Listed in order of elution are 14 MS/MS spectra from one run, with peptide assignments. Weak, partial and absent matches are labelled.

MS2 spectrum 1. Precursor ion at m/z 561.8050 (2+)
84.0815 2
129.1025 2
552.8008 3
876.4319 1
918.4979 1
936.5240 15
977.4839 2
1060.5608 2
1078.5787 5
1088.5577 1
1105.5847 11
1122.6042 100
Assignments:
b8: 918.50
y7-NH3: 876.43
y8-NH3: 977.48
parent-H2O 2+: 552.80
parent: 1122.60
imm. K-NH3: 84.08
Interpretation: KTSSRRTTW
Chance of being right: 60%
Observed mass: 1121.595 Da

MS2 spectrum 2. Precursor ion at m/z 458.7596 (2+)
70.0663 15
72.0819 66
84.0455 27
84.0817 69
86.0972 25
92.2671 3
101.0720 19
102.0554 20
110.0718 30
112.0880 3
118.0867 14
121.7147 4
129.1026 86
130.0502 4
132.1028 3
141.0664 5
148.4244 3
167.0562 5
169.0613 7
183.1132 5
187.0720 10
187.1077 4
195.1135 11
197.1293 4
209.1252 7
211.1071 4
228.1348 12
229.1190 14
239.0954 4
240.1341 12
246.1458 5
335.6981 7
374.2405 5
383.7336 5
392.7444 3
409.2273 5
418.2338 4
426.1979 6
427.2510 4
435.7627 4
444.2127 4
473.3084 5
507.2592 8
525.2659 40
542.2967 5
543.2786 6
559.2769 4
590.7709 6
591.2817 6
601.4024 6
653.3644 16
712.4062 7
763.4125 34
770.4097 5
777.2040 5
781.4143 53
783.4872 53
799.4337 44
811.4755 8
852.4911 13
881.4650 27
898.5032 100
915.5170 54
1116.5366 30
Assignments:
y1: 118.09
y2: 246.15
y3: 374.24
y4: 473.31
y5: 601.40
b2: 187.07
b4: 444.21
b5: 543.28
b7: 799.43
y2-H2O: 228.13
y2-NH3: 229.12
b2-H2O: 169.06
b4-H2O: 426.20
b5-H2O: 525.27
b6-H2O: 653.36
a1: 102.06
imm. V: 72.08
imm. E-H2O: 84.05
imm. K-NH3: 84.08
imm. Q: 101.07
Interpretation: EGEKVKQV
Chance of being right: 98%
Molecular formula: C39H69N11O14; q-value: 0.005; Observed mass: 915.505 Da

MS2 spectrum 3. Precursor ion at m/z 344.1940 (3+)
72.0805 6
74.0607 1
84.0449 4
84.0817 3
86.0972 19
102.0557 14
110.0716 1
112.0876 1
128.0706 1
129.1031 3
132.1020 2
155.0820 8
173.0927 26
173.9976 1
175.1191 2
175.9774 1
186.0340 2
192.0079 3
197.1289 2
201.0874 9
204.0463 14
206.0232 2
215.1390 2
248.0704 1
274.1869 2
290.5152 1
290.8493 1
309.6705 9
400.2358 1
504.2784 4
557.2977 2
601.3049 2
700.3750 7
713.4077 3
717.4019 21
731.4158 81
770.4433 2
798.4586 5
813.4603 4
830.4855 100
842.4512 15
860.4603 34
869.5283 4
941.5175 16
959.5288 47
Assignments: no assignments
Interpretation: no confident match
Observed mass: 1029.560 Da

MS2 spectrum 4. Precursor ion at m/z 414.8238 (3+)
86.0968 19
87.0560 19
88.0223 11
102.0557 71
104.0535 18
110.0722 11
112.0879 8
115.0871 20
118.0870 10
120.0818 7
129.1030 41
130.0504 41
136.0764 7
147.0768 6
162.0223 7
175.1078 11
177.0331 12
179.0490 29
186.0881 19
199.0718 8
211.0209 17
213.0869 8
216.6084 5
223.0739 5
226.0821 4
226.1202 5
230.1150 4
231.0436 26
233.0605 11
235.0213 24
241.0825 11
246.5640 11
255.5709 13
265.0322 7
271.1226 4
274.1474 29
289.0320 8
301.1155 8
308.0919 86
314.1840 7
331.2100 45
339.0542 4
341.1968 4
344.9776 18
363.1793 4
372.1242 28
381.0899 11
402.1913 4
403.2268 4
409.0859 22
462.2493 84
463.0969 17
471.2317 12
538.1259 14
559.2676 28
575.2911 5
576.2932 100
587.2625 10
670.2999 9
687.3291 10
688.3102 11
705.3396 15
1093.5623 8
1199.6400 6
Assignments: no assignments
Interpretation: unidentified
Observed mass: 1241.450 Da

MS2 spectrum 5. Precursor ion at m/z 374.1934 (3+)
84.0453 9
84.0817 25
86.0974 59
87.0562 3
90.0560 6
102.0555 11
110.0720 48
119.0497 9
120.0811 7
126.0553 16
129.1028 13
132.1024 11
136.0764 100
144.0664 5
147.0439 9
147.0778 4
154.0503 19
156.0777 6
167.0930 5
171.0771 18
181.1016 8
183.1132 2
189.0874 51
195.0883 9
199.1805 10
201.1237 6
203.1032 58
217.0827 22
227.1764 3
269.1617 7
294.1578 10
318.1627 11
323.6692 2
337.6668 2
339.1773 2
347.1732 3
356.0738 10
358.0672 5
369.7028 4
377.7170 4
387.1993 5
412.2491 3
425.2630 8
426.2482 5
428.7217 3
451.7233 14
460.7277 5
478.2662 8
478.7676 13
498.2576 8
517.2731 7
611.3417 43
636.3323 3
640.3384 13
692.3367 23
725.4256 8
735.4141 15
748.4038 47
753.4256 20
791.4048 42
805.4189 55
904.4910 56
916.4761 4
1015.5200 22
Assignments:
y1: 132.10
y2: 269.16
y3: 425.26
y4: 611.34
y5: 748.40
y6: 805.42
y7: 904.49
y8 2+: 517.27
b2: 217.08
y8-H2O: 1015.52
a2: 189.09
internal GH-CO: 167.09
internal GH: 195.09
internal VGH: 294.16
imm. E-H2O: 84.05
imm. L/I: 86.10
imm. E: 102.06
imm. H: 110.07
Interpretation: SEVGHWRHI
Chance of being right: 99%
Molecular formula: C50H73N17O13; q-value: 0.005; Observed mass: 1119.558 Da

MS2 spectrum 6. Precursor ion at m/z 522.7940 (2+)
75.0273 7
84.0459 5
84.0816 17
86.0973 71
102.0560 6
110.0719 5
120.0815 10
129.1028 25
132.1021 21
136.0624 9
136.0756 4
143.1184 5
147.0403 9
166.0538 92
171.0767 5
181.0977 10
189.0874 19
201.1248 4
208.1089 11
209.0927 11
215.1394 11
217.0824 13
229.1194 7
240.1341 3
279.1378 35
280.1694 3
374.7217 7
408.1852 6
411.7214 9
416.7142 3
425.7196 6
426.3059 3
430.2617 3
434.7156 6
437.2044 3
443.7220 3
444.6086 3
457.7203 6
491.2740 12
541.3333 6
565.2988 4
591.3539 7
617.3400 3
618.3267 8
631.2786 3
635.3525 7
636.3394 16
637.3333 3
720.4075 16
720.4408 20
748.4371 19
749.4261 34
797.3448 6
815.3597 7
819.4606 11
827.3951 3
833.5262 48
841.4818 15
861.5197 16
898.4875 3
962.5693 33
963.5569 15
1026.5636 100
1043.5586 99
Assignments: no assignments
Interpretation: no reliable match
Observed mass: 1043.573 Da

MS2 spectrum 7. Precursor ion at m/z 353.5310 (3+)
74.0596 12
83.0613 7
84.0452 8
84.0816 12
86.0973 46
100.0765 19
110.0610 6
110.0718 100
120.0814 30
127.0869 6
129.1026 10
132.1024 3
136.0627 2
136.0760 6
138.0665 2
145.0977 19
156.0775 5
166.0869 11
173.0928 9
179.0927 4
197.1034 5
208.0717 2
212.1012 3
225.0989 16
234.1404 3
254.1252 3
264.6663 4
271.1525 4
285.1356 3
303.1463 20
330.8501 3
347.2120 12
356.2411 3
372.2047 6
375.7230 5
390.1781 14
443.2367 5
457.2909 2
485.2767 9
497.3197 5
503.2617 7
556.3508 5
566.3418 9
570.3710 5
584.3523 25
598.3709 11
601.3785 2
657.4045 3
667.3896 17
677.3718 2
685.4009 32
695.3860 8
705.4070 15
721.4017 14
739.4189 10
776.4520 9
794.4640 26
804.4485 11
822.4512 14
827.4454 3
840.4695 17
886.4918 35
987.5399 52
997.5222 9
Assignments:
y1: 166.09
y2: 303.15
y3: 390.18
y4: 503.26
y7: 886.49
y8: 987.54
b2: 173.09
b4: 443.24
y2-H2O: 285.14
b7-NH3: 739.42
a2: 145.10
internal SH-CO: 197.10
internal SH: 225.10
internal NR: 271.15
internal NRII: 497.32
imm. T: 74.06
imm. L/I: 86.10
imm. H: 110.07
imm. F: 120.08
Interpretation: ATNRIISHF
Chance of being right: 98%
Molecular formula: C47H75N15O13; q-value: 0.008; Observed mass: 1057.571 Da

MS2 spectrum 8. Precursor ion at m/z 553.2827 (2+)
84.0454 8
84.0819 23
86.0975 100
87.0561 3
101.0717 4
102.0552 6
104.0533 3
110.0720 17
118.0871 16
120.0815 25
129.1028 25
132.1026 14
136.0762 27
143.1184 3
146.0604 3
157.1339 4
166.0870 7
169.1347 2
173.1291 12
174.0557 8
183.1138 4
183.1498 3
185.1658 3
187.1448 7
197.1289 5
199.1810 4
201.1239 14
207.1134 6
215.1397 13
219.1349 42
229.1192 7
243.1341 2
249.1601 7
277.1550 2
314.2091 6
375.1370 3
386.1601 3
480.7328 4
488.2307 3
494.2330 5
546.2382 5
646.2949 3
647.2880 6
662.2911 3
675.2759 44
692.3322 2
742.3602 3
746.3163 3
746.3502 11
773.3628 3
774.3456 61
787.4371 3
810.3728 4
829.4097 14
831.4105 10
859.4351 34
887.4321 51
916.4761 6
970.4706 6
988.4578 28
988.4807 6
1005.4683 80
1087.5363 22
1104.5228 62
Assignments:
y1: 118.09
y2: 219.13
b4: 546.24
b5: 675.28
b6: 774.35
b7: 887.43
b8: 988.48
y2-H2O: 201.12
y3-H2O: 314.21
b8-H2O: 970.47
a5: 647.29
a6: 746.35
a7: 859.44
imm. E-H2O: 84.05
imm. L/I: 86.10
imm. E: 102.06
imm. M: 104.05
Interpretation: REMEEVLTV
Chance of being right: 95%
Molecular formula: C46H80N12O17S; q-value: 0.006; Observed mass: 1104.551 Da

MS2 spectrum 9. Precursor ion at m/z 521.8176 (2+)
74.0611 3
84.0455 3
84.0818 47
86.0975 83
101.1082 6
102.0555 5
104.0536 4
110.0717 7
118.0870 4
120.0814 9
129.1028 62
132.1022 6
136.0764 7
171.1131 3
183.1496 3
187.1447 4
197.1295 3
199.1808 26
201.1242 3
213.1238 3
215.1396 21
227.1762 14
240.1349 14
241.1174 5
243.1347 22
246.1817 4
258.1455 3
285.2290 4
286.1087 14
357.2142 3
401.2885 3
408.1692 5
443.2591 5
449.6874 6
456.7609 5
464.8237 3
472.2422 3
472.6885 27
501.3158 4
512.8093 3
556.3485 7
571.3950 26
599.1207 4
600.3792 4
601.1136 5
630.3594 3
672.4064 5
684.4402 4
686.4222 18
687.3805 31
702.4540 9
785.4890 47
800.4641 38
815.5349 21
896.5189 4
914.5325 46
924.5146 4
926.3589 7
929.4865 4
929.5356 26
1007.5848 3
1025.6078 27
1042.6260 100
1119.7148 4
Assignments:
y1: 132.10
y3: 401.29
y5: 571.40
y6: 686.42
y7: 785.49
y8: 914.53
b2: 258.15
b3: 357.21
b4: 472.24
y8-H2O: 896.52
b2-H2O: 240.13
b2-NH3: 241.12
a1: 101.11
parent-H2O 2+: 512.81
parent: 1042.63
imm. E-H2O: 84.05
imm. K-NH3: 84.08
imm. L/I: 86.10
imm. E: 102.06
Interpretation: KEVDGLLRI
Chance of being right: 98%
Molecular formula: C46H83N13O14; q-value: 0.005; Observed mass: 1041.621 Da

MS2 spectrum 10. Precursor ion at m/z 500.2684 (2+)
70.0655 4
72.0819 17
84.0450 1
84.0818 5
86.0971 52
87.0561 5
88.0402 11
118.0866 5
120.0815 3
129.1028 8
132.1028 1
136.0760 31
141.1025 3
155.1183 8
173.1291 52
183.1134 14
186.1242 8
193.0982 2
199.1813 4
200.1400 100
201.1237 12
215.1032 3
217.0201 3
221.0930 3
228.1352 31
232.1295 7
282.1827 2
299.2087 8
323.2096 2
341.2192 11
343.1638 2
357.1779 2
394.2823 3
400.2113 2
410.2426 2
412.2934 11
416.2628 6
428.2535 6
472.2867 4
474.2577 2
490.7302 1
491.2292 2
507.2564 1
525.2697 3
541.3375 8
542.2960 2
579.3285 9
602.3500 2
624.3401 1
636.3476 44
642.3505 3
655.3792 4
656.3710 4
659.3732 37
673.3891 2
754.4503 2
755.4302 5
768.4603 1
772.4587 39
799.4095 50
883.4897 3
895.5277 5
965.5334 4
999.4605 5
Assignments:
y4: 416.26
y5: 579.33
y6: 636.35
y7: 799.41
y7 2+: 400.21
b2: 201.12
b2-H2O: 183.11
a2: 173.13
imm. L/I: 86.10
imm. Y: 136.08
Interpretation: SLYGYLRGA
Chance of being right: 85%
Molecular formula: C46H70N12O13; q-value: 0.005; Observed mass: 998.522 Da

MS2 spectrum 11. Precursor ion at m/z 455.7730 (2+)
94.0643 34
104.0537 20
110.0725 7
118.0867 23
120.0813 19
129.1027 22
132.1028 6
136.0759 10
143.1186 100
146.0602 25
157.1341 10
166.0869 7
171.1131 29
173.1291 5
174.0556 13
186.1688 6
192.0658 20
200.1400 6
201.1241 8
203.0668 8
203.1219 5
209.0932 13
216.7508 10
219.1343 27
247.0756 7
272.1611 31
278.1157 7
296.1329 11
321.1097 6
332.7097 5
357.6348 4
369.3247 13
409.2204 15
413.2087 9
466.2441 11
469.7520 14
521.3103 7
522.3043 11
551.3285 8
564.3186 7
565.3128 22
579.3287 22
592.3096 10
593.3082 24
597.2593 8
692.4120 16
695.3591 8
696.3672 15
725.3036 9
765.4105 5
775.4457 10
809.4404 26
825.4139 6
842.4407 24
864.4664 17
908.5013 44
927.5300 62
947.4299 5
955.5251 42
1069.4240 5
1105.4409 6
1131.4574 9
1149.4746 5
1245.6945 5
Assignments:
y1: 118.09
y2: 219.13
b2: 201.12
b4: 466.24
b5: 579.33
b6: 692.41
b7-H2O: 775.45
a2: 173.13
a5: 551.33
imm. H: 110.07
Interpretation: TVHQLITV
Chance of being right: 90%
Molecular formula: C41H71N11O12; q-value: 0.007; Observed mass: 909.531 Da

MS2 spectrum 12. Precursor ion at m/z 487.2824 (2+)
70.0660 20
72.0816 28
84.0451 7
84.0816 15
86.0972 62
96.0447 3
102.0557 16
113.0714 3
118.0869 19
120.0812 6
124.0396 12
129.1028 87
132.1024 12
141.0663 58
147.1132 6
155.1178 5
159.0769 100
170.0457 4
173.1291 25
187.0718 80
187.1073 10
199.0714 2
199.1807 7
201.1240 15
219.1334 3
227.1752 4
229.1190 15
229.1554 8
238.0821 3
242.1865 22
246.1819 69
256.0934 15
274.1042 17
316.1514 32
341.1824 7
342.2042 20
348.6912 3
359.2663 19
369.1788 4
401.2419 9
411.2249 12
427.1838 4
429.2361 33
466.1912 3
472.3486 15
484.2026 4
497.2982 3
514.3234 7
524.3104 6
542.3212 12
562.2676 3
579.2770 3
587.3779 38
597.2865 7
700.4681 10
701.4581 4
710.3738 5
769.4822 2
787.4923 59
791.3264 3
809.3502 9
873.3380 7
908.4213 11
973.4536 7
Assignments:
y1: 118.09
y2: 246.18
y3: 359.27
y4: 472.35
y5: 587.38
y6: 700.47
y7: 787.49
b2: 187.07
b3: 274.10
y2-NH3: 229.16
y7-H2O: 769.48
b3-H2O: 256.09
b4-H2O: 369.18
b5-H2O: 484.20
b6-H2O: 597.29
b7-H2O: 710.37
a2: 159.08
internal SL-CO: 173.13
internal LL-CO: 199.18
internal SL: 201.12
internal LL: 227.18
internal LD: 229.12
internal LK: 242.19
internal SLD: 316.15
internal LDL: 342.20
internal SLDL: 429.24
imm. V: 72.08
imm. E-H2O: 84.05
imm. K-NH3: 84.08
imm. L/I: 86.10
imm. E: 102.06
Interpretation: GESLDLLKV
Chance of being right: 99%
Molecular formula: C43H76N10O15; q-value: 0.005; Observed mass: 972.550 Da

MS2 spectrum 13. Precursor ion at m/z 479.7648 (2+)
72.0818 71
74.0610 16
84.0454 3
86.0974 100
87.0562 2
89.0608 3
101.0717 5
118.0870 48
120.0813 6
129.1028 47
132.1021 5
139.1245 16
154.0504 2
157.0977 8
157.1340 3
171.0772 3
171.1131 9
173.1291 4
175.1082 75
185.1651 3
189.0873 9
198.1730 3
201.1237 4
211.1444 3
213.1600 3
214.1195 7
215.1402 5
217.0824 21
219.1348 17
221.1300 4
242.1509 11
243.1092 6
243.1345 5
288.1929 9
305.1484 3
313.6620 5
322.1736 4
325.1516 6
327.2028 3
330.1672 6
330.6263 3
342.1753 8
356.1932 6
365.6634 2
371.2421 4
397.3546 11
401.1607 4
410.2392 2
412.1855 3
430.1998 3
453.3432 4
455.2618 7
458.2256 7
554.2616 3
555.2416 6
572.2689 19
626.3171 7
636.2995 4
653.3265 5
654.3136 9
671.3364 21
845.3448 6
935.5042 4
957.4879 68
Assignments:
y1: 118.09
y2: 175.11
y3: 288.19
b2: 217.08
b3: 330.17
b4: 458.23
b5: 572.27
b6: 671.34
y2-H2O: 157.10
b5-H2O: 554.26
b5-NH3: 555.24
b6-H2O: 653.33
b6-NH3: 654.31
a2: 189.09
internal LG: 171.11
internal VL-CO: 185.17
internal VL: 213.16
internal NV: 214.12
internal EI-CO: 215.14
internal IQ: 242.15
internal QN: 243.11
internal EI: 243.13
internal NVL: 327.20
internal QNV: 342.18
internal IQN: 356.19
internal IQNV: 455.26
imm. V: 72.08
imm. E-H2O: 84.05
imm. L/I: 86.10
imm. N: 87.06
imm. Q: 101.07
Interpretation: SEIQNVLGV
Chance of being right: 98%
Molecular formula: C41H71N11O15; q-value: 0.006; Observed mass: 957.515 Da

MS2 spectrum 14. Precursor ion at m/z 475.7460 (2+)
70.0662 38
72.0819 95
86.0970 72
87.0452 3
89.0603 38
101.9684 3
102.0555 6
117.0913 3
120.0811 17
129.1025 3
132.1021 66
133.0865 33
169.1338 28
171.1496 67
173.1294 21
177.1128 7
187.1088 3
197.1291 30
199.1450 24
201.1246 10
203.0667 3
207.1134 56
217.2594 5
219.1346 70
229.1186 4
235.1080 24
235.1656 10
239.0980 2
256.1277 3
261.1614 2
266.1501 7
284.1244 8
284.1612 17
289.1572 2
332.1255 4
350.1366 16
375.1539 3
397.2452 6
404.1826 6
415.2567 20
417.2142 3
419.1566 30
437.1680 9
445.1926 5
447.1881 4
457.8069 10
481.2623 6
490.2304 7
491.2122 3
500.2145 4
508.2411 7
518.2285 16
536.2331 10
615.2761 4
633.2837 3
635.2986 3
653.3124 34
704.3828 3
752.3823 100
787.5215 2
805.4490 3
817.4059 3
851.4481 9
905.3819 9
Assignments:
y1: 132.10
y2: 219.13
y4: 415.26
b2: 235.11
b3: 350.14
b4: 437.17
b5: 536.23
b6: 633.28
y2-H2O: 201.12
y4-H2O: 397.25
b3-H2O: 332.13
b4-H2O: 419.16
b5-H2O: 518.23
b6-H2O: 615.28
a2: 207.11
a5: 508.24
internal VP-CO: 169.13
internal SV: 187.11
internal VP: 197.13
internal DS: 203.07
internal SVP-H2O: 266.15
internal SVP: 284.16
imm. P: 70.07
imm. V: 72.08
imm. L/I: 86.10
imm. F: 120.08
Interpretation: SFDSVPVSL
Chance of being right: 98%
Molecular formula: C43H67N9O15; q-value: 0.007; Observed mass: 949.477 Da

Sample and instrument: Source species: Homo sapiens. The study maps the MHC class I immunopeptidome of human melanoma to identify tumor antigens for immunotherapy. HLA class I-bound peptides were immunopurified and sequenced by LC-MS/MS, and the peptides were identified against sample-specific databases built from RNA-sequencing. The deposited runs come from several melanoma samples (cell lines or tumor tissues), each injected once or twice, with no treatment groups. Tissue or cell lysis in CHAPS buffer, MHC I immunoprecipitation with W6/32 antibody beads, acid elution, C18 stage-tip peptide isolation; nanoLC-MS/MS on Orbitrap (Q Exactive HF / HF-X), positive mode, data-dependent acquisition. Recorded for this sample: extract: MHC class I immunoprecipitated peptides. No protease step here; the peptides were measured undigested.